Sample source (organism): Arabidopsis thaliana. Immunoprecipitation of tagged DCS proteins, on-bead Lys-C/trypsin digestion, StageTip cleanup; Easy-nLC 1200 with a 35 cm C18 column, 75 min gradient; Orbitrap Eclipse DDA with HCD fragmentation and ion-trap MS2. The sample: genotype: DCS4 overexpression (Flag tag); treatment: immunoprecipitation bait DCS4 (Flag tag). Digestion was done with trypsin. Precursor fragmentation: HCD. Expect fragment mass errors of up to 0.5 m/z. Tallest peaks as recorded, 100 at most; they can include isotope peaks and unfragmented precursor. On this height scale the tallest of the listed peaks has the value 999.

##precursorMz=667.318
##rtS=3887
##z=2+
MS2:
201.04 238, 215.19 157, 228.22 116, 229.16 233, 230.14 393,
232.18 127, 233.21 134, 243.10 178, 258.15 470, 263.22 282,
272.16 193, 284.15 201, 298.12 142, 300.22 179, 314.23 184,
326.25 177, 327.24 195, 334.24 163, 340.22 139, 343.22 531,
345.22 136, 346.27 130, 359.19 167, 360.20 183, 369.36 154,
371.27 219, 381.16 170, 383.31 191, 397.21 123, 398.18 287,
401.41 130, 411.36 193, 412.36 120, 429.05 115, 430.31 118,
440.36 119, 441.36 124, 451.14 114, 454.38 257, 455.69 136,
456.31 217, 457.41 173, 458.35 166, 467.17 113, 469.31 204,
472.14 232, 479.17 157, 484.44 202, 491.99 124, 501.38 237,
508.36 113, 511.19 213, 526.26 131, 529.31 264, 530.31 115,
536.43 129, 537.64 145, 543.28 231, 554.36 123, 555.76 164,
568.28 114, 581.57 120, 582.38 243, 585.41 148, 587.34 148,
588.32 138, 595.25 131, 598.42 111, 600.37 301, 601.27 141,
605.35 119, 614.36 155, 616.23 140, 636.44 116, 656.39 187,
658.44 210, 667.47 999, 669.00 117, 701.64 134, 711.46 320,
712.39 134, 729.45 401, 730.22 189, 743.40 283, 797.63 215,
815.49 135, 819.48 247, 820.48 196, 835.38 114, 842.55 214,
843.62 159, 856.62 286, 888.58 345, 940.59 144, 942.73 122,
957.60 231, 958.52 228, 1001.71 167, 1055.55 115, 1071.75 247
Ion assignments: 263.22 y2 +LM | 605.35 y5 +IDN | 258.15 b3 +AGE | 371.27 b4 +L | 529.31 b6 +SA | 600.37 b7 +A | 729.45 b8 +E | 842.55 b9 +I | 957.60 b10 +D | 587.34 y5-H2O | 440.36 b5-H2O | 582.38 b7-H2O | 230.14 a3 | 430.31 a5 | 658.44 precursor-H2O^2 | 530.31 b6+i | 601.27 b7+i
Call: AGELSAAEIDNLM - 99%
Mods: none | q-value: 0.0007 | Residues whose order the peaks leave open: A1-E3, S5-A6, L12-M13